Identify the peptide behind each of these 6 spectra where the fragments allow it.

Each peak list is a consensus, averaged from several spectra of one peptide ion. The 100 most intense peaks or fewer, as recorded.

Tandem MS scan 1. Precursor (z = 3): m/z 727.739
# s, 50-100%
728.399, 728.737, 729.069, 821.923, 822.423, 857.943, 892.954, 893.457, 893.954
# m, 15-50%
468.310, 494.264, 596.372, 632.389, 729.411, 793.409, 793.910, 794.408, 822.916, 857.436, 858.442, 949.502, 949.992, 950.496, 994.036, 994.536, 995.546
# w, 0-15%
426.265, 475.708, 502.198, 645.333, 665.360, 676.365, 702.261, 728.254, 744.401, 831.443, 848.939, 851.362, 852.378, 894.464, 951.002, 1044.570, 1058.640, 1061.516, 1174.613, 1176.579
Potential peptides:
1. LAVLAAGPSLVEQTSHLTAFR - 90%
PTMs: none
Peak annotations:
ion	m/z
y15(2+)	821.923
y16(2+) M+1	857.943
y17(2+) M+1	893.457
y15(2+) M+1	822.423
y17(2+) M+2	893.954
y17(2+)	892.954
y16(2+)	857.436
y18(2+)	949.502
y18(2+) M+1	949.992
y15(2+) M+2	822.916
y14(2+) M+2	794.408
y14(2+) M+1	793.910
y14(2+)	793.409
y16(2+) M+2	858.442
b5	468.310
y18(2+) M+2	950.496
b7	596.372
y4	494.264
y17(2+) M+3	894.464
y6	744.401
y7	831.443
y18(2+) M+3	951.002

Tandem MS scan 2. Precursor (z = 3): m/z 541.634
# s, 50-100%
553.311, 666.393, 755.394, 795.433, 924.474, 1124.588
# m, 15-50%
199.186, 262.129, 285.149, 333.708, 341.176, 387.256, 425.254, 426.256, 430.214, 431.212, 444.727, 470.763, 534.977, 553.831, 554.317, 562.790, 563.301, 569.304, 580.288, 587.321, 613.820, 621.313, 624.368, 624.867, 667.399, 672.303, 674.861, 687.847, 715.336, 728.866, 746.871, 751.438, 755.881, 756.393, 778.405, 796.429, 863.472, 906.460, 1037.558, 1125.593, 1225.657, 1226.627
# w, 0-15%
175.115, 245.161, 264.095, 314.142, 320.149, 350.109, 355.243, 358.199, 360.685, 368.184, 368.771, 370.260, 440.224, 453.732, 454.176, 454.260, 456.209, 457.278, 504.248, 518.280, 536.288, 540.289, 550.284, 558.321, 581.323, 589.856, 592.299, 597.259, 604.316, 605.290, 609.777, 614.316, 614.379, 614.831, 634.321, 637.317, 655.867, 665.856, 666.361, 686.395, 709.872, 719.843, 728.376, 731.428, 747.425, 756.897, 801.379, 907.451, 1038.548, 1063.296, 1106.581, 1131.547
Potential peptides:
1. IGNLTSLEELQLHR - 99%
PTMs: none
Peak annotations:
ion	m/z
y4	553.311
y7	924.474
y13(2+)	755.394
y9	1124.588
y6	795.433
y5	666.393
y9 M+1	1125.593
y3	425.254
y5 M+1	667.399
b3	285.149
y8	1037.558
int(TSLE)	431.212
y9(2+) M+1	563.301
y4 M+1	554.317
y9(2+)	562.790
y7-H2O	906.460
y3 M+1	426.256
y13-NH3(2+)	746.871
y6-NH3	778.405
y6 M+1	796.429
y7-H2O(2+)	453.732
y4-NH3	536.288
y1	175.115
y10-H2O(2+)	604.316
y8 M+1	1038.548
y7-NH3	907.451
y9-H2O	1106.581

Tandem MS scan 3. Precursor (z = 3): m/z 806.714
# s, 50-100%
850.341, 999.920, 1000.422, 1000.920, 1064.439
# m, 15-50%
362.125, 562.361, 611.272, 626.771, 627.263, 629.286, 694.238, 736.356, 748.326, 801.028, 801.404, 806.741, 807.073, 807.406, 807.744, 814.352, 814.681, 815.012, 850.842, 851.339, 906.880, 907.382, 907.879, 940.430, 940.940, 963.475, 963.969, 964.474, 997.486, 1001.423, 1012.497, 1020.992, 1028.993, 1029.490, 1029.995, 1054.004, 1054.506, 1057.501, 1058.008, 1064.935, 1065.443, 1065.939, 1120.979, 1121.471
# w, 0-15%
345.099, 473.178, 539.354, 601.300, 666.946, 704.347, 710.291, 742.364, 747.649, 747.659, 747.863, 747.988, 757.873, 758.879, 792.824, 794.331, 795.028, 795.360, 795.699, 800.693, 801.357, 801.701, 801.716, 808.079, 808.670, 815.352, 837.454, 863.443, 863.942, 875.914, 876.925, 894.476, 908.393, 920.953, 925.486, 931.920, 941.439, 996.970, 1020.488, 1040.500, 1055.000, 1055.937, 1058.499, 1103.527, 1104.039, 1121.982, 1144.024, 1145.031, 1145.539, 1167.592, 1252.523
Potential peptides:
1. HIVLVGSMGGTNPNHPLNSMGN(deam)GN - 80%
2. HIVLVGSMGGTNPNHPLNSMGNGN(deam) - 15%
The site of the modification is ambiguous.
Peak annotations, taking the likeliest candidate:
ion	m/z
y4	362.125
b19(2+)	963.475
b19(2+) M+1	963.969
b20(2+) M+1	1029.490
b20(2+) M+2	1029.995
y12(2+) M+1	627.263
b20(2+)	1028.993
b5	562.361
y12(2+)	626.771
precursor-NH3(3+)	801.028
y7	694.238
b21(2+)	1057.501
b21(2+) M+1	1058.008
b19(2+) M+2	964.474
b8	837.454
b15(2+)	757.873
b21(2+) M+2	1058.499
precursor-NH3(3+) M+2	801.701
y4-NH3	345.099
precursor-NH3(3+) M+1	801.357
b9	894.476
y12	1252.523
precursor-H2O(3+)	800.693
b20-NH3(2+)	1020.488

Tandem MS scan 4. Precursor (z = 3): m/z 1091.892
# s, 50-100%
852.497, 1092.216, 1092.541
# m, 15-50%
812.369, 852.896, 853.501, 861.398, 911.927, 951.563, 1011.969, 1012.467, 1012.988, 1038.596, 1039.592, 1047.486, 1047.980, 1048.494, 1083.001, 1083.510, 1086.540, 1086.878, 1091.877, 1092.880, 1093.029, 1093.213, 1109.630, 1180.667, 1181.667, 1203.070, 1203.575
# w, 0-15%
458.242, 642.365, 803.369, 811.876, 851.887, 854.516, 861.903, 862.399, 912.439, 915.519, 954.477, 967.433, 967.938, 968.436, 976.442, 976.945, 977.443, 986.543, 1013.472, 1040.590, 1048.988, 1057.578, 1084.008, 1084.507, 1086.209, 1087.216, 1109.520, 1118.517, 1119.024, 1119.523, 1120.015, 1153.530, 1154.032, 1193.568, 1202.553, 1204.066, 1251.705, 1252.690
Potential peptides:
1. HPAMGLFLSHSGWNSVTEAAAASVPLLAWPR - 90%
PTMs: none
Peak annotations:
ion	m/z
precursor(3+) M+2	1092.541
y7	852.497
precursor(3+) M+1	1092.216
precursor(3+)	1091.877
precursor(3+) M+3	1092.880
y7 M+1	853.501
b21(2+)	1083.001
b20(2+) M+1	1047.980
precursor-NH3(3+) M+1	1086.540
b20(2+)	1047.486
precursor-NH3(3+) M+2	1086.878
y10	1109.630
b21(2+) M+1	1083.510
y9	1038.596
b16(2+)	861.398
b20(2+) M+2	1048.494
y9 M+1	1039.592
b24-H2O(2+) M+1	1203.070
b17(2+)	911.927
b16-NH3(2+)	852.896
y8	951.563
b19(2+)	1011.969
y11 M+1	1181.667
y11	1180.667
b24-H2O(2+) M+2	1203.575
b19(2+) M+1	1012.467
b18(2+)	976.442
precursor-NH3(3+)	1086.209
b22(2+) M+1	1119.024
b22(2+)	1118.517
b18(2+) M+2	977.443
b24-H2O(2+) M+3	1204.066
b21(2+) M+3	1084.507
b16(2+) M+1	861.903
y12	1251.705
b21(2+) M+2	1084.008
b20(2+) M+3	1048.988
b18-NH3(2+) M+1	968.436
y7 M+2	854.516
precursor-NH3(3+) M+3	1087.216
b24-H2O(2+)	1202.553
b18-NH3(2+)	967.938
y3	458.242
b22(2+) M+2	1119.523
b18(2+) M+1	976.945
b23-NH3(2+)	1153.530
b17(2+) M+1	912.439
b16(2+) M+2	862.399
b15(2+)	811.876
y9 M+2	1040.590
y5	642.365
y12 M+1	1252.690
b22(2+) M+3	1120.015
b23-NH3(2+) M+1	1154.032
b22-H2O(2+)	1109.520
b18-H2O(2+)	967.433
b9	954.477

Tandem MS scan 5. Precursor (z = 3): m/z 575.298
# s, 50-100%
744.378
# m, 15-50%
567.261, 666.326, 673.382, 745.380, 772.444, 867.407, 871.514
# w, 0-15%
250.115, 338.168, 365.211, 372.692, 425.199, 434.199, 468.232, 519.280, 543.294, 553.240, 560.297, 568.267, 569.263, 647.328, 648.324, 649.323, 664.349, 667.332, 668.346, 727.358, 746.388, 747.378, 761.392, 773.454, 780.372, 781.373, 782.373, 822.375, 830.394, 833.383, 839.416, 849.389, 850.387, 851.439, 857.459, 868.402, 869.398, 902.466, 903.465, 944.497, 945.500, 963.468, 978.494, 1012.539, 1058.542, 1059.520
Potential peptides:
1. HLMNAVNSLPELTER - 90%
PTMs: none
Peak annotations:
ion	m/z
y6	744.378
y6 M+1	745.380
b5	567.261
b6	666.326
b8	867.407
b8-H2O	849.389
b6 M+1	667.332
b5 M+1	568.267
b8 M+1	868.402
y6 M+2	746.388
b6-H2O	648.324
b7	780.372
b8-H2O M+1	850.387
y6(2+)	372.692
b8-H2O(2+)	425.199
y5	647.328
b7 M+1	781.373
b10-H2O	1059.520
y6-NH3	727.358
y7	857.459
b6 M+2	668.346
y9	1058.542
b5 M+2	569.263
b6-H2O M+1	649.323
b9-NH3	963.468
y8	944.497
b8(2+)	434.199
a8	839.416
b8 M+2	869.398
b7 M+2	782.373

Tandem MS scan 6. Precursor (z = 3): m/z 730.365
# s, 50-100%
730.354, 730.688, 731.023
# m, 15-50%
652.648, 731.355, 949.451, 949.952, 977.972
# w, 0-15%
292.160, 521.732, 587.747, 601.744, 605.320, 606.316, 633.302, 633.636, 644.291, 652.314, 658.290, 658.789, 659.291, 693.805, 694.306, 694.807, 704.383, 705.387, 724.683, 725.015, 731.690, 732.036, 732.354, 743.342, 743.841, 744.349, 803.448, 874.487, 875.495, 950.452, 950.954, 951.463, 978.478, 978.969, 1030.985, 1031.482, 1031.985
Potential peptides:
1. KYPQWSHDC(cam)IAVVGNISSK - 99%
PTMs: carbamidomethylation on C9
Peak annotations:
ion	m/z
precursor(3+) M+1	730.688
precursor(3+)	730.354
precursor(3+) M+2	731.023
precursor(3+) M+3	731.355
y17(2+) M+1	949.952
y17(2+)	949.451
y17(2+) M+2	950.452
y7	704.383
y9	874.487
b11(2+)	693.805
y8	803.448
y6	605.320
b11(2+) M+1	694.306
b12(2+) M+1	743.841
b9(2+)	601.744
b10(2+) M+1	658.789
b12(2+)	743.342
b11(2+) M+2	694.807
y17(2+) M+3	950.954
y18(2+) M+2	1031.985
y18(2+)	1030.985
y9 M+1	875.495
y18(2+) M+1	1031.482
b10(2+)	658.290
precursor-NH3(3+) M+1	725.015
b12(2+) M+2	744.349
b2	292.160
y17(3+) M+1	633.636
precursor-NH3(3+)	724.683
y17(3+)	633.302
y6 M+1	606.316
y7 M+1	705.387
b8(2+)	521.732
b10(2+) M+2	659.291

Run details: The sample is from Zea mays. The data were collected using CID fragmentation.